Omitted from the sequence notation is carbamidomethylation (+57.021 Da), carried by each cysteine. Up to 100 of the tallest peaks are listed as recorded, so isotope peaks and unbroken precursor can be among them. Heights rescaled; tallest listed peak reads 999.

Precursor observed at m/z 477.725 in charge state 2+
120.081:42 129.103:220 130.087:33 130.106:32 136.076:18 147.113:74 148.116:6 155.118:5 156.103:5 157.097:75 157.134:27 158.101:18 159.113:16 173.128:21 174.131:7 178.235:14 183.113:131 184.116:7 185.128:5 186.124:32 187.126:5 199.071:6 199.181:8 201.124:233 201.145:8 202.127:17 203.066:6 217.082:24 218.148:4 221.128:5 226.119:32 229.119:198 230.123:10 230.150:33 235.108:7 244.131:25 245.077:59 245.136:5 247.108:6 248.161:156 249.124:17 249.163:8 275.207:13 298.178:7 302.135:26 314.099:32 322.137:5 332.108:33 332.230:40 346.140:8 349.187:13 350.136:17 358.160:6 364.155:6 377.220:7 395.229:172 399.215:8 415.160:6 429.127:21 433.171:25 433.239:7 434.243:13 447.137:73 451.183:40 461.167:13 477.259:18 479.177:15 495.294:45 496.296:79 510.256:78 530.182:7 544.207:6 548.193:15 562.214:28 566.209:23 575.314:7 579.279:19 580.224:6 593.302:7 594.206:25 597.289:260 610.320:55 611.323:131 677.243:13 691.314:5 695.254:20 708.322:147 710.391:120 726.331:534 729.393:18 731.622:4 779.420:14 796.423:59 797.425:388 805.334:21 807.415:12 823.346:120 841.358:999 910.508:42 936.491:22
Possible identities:
1) LDESDFTK (prob. 0.99)
PTMs: none
Theoretical neutral mass: 953.4342 Da
Cleavages seen: 7 of 7
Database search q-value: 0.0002
Protein's organism: Trichoplusia ni
Precursor neutral mass: 953.435 Da
Residues whose order the peaks leave open: none
Marked peaks: 120.081: imm(F) | 129.103: y(1)-H2O | 130.087: y(1)-NH3 | 130.106: y(1)-H2O iso1 | 147.113: y(1) | 148.116: y(1) iso1 | 199.071: int(ES-H2O) | 201.124: a(2) | 202.127: a(2) iso1 | 203.066: int(SD) | 217.082: int(ES) | 221.128: int(FT-CO) | 229.119: b(2) | 230.123: b(2) iso1 | 230.150: y(2)-H2O | 245.077: int(DE) | 248.161: y(2) | 249.124: int(FT) | 249.163: y(2) iso1 | 314.099: int(DES-H2O) | 332.108: int(DES) | 350.136: int(SDF) | 358.160: b(3) | 377.220: y(3)-H2O | 395.229: y(3) | 447.137: int(DESD) | 451.183: int(SDFT) | 479.177: int(ESDF) | 510.256: y(4) | 579.279: y(5)-H2O | 597.289: y(5) | 708.322: y(6)-H2O | 726.331: y(6) | 823.346: y(7)-H2O | 841.358: y(7)

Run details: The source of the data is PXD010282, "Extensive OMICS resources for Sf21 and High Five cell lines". The study's record names Spodoptera frugiperda and Trichoplusia ni. Digest: trypsin. The peak lists were processed by MaxQuant, which moves fragments of known charge to their 1+ m/z.